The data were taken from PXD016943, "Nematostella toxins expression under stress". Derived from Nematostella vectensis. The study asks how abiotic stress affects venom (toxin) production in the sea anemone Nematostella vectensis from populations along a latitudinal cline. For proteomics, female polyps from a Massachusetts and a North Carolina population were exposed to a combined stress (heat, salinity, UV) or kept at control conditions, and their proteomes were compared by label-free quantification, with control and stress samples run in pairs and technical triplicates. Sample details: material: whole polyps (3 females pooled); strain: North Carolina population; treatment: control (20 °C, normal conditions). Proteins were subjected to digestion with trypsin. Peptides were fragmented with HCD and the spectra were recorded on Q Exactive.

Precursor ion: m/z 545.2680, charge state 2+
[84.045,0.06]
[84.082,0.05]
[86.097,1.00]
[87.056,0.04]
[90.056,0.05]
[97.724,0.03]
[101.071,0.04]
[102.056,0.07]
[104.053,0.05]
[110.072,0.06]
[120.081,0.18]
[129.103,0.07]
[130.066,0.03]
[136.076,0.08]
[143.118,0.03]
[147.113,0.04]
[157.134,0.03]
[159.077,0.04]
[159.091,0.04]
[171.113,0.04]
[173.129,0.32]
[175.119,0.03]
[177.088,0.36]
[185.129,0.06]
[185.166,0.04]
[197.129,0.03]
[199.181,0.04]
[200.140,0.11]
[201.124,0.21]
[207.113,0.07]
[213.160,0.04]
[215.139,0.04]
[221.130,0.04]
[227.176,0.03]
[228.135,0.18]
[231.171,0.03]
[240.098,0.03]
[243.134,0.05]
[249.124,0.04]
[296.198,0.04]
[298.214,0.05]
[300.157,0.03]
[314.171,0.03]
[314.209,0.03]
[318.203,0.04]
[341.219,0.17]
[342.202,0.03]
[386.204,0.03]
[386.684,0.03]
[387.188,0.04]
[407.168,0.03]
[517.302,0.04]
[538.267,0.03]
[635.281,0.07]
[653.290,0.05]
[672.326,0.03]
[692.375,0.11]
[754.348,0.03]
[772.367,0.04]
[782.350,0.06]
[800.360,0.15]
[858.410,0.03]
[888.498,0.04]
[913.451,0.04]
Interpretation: EGTHLDFISA
Confidence: high, 99%
Molecular formula: C48H72N12O17
Monoisotopic mass: 1088.5138 Da
Mass error: +7.0 ppm
Protein match: E1 ubiquitin-activating enzyme (NEMVEDRAFT_v1g129964, A7SSG6)
Precursor neutral mass: 1088.521 Da
Cleavage: one end was not made by the enzyme
Order not shown by the fragments: E1-L5
Interpreted peaks:
90.06  y1
177.09  y2
538.27  b5
653.29  b6
800.36  b7
913.45  b8
407.17  b4-H2O
635.28  b6-H2O
782.35  b7-H2O
102.06  a1
159.08  a2
772.37  a7
173.13  IS-CO internal
201.12  IS internal
84.05  imm(E-H2O)
86.10  imm(L/I)
110.07  imm(H)
120.08  imm(F)